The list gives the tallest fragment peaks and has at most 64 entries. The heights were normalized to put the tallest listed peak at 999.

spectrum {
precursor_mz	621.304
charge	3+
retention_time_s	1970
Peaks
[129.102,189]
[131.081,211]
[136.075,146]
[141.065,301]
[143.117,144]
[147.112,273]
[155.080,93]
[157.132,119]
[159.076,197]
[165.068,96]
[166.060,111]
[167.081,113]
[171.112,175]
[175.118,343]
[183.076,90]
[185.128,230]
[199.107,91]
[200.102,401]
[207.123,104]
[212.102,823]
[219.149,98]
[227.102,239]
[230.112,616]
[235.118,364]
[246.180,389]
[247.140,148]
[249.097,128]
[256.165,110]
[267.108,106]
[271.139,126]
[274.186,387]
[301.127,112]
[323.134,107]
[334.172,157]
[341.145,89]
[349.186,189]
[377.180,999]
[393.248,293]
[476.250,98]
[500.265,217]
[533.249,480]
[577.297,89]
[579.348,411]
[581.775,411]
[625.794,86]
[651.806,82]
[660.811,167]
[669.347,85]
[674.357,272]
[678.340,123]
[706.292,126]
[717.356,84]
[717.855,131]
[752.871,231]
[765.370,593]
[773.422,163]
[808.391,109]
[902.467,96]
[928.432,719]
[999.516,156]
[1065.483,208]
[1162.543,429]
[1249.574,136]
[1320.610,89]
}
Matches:
* GTAQALASPHYSTSSEVR - 99%
Modifications: none; Elemental formula: C78H124N24O29; Matched intensity: 60%; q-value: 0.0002; From protein: Putative Universal stress protein (NITMOv2_3935, A0A0K2GH84); Position in protein: 216-233; Species: Nitrospira moscoviensis; Precursor neutral mass: 1860.890 Da; Residues whose order the peaks leave open: G1-T2, S14-E16
Identified fragments: 212.102: b3-H2O; 928.432: y8; 230.112: b3; 765.370: y7; 533.249: y9^2+; 1162.543: y10; 581.775: y10^2+; 200.102: int(AQ); 274.186: y2; 235.118: int(PH); 175.118: y1; 141.065: b2-H2O; 752.871: y14^2+; 185.128: int(AL); 131.081: a2; 1065.483: y9; 159.076: b2; 660.811: y12^2+; 136.075: Imm-Y; 1249.574: y11; 717.855: y13^2+ 13C; 271.139: int(AQA); 678.340: y6; 157.132: int(AL-CO); 301.127: int(HY); 256.165: int(ALA); 808.391: y15-NH3^2+; 207.123: int(PH-CO); 341.145: b4-NH3; 1320.610: y12; 577.297: y5; 717.356: y13^2+; 651.806: y12-H2O^2+
Likely also present: GIAPEVSQGAGVR, 2+, precursor 620.83. Ions: 171.112: b2; 674.357: y7; 773.422: y8; 902.467: y9; 999.516: y10

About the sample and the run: Source organism: Nitrospira moscoviensis. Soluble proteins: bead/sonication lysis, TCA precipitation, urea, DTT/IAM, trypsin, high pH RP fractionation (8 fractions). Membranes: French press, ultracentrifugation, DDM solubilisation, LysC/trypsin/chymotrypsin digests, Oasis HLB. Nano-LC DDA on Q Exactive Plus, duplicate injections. Conditions of this sample: run type: fraction series; strain: M-1; genome: NZ_CP011801.1; material: cells; medium: NOB mineral salts medium with nitrite; setting: membrane bioreactor, steady state; extract: soluble protein fraction, high pH reversed-phase fractionated; fraction: high pH fraction 3. Proteins were proteolysed with trypsin.